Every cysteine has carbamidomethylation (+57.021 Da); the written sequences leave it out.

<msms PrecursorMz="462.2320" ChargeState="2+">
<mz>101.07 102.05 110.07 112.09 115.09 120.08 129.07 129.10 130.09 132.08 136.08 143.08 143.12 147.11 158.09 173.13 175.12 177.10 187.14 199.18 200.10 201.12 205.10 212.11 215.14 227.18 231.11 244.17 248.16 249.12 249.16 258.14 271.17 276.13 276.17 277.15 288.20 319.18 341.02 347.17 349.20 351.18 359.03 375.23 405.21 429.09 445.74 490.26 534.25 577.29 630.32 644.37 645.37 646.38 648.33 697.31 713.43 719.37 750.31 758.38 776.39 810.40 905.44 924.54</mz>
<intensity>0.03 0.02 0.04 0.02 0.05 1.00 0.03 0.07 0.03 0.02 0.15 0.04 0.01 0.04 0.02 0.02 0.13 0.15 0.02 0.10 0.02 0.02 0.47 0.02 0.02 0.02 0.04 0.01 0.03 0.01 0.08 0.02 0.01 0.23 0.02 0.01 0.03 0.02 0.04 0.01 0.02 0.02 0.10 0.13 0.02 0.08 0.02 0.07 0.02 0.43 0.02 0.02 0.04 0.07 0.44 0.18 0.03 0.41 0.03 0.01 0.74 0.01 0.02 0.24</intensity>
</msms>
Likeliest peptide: FGAASDSLR (prob. 0.99)
PTMs: none; Chemical formula: C39H62N12O14; Precursor mass error: -1.5 ppm; Intensity explained: 73%; Bonds covered: 8 of 8; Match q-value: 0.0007; Residues the ladder does not order: none
Matched peaks: imm F 120.08 | y8 776.39 | b2 205.10 | y6 648.33 | y5 577.29 | y7 719.37 | b3 276.13 | a2 177.10 | y3 375.23 | y1 175.12 | y4 490.26 | internal AA-CO 115.09 | internal AA 143.08 | internal GA-CO 101.07 | y2 288.20 | internal GA 129.07 | y6-H2O 630.32 | a4 319.18 | y1-NH3 158.09 | internal SL 201.12 | internal SL-CO 173.13 | y7-H2O++ 351.18 | internal GAA 200.10 | imm R-NH3 112.09 | y8-H2O 758.38 | y2-NH3 271.17 | b4 347.17

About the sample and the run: Biological source: Nicotiana benthamiana. Sample details: material: leaf nuclear fractions and isolated Cajal bodies; extract: fluorescence-activated sorted nuclei and particles, crosslink reversed; method: label-free, Orbitrap Exploris 480, top20 HCD; pooled peak list. Proteins were cut into peptides with trypsin. Where isotope peaks gave a fragment's charge, it was converted to its singly charged m/z.